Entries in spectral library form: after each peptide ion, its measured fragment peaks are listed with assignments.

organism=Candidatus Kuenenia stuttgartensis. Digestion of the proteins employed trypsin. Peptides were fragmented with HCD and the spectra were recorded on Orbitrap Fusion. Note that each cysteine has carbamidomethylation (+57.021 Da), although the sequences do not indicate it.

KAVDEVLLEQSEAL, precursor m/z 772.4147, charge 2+
868.5185; 100 <b8>
755.4338; 82 <b7>
997.5619; 69 <b9>
642.3492; 44 <b6>
203.1402; 40 <y2>
1125.6205; 35 <b10>
1120.5804; 27
327.1317; 24 <internal EQS-H2O>
178.0543; 24
217.0831; 23 <internal SE>
597.8253; 22 <b11-H2O^2+>
132.1027; 21 <y1>
288.1206; 20 <internal SEA>
173.4708; 18
560.7940; 18
606.8303; 16 <b11^2+>
1024.4939; 14
199.0725; 14 <internal SE-H2O>
543.2805; 13 <b5>
258.1099; 13 <internal EQ>
210.0265; 13
499.2846; 13 <b9^2+>
240.0992; 13 <internal EQ-H2O>
198.0885; 12 <internal QS-H2O>
1341.6967; 11 <b12>
243.1352; 11 <internal LE>
1212.6541; 11 <b11>
824.3758; 10
129.1030; 10
371.1945; 10 <internal LEQ>
1194.6512; 10 <b11-H2O>
345.1422; 9 <internal EQS>
1281.6333; 9
456.1749; 9
299.2091; 9 <b3>
727.4415; 9 <a7>
344.1474; 9 <internal VDE>
414.2371; 9 <b4>
216.0992; 8 <internal QS>
309.1212; 8
840.5235; 8 <a8>
747.3784; 8
614.3540; 8 <a6>
662.3462; 7 <b12-H2O^2+>
434.7627; 7 <b8^2+>
440.2160; 7
269.8878; 7
1149.5698; 7
1323.6842; 7 <b12-H2O>
399.1532; 7
527.2125; 6
465.7307; 6
398.1691; 6
136.0765; 6
294.9794; 6
860.4633; 6
201.0882; 6 <internal EA>
195.8486; 6
627.3376; 6
979.5518; 6 <b9-H2O>
169.7673; 6
235.1454; 6
182.1099; 6
323.7550; 6
Estimated probability: 0.99

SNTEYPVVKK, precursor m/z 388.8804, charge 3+
173.1295; 100
129.1030; 58 <y1-H2O>
136.0765; 52 <Imm-Y>
223.0649; 42
577.3221; 38
178.0543; 38
147.1136; 36 <y1>
129.0554; 34
147.0661; 33
570.4005; 31 <y5>
299.0633; 29
203.1038; 21
197.1295; 21
275.2091; 21 <y2>
374.2781; 21 <y3>
228.1724; 20
160.0436; 18
559.3113; 17
130.0870; 17 <y1-NH3>
231.0988; 17
353.0675; 16
355.0718; 14
169.1345; 14
225.0441; 14
314.1363; 12
202.0833; 12 <b2>
296.1983; 12 <internal PVV>
371.2307; 12
473.3472; 12 <y4>
167.0564; 12
201.1245; 11
285.7038; 11 <y5^2+>
246.1824; 11
448.2788; 11
157.0617; 11
185.0568; 10 <b2-NH3>
733.4641; 9 <y6>
221.1296; 9
210.0266; 9
143.1187; 8
285.0111; 8
347.2305; 7
175.1201; 7
185.0930; 7
213.0881; 7
336.0410; 7
149.0457; 7
257.1987; 7 <y2-H2O>
332.1468; 6
218.1512; 6
265.1197; 6
158.5245; 6
123.9893; 6
148.4611; 6
139.3262; 6
247.1093; 6
173.4729; 6
131.0120; 6
140.0714; 6
181.0981; 5
371.0783; 5
215.1402; 5
169.6430; 5
187.1453; 5
Estimated probability: 0.99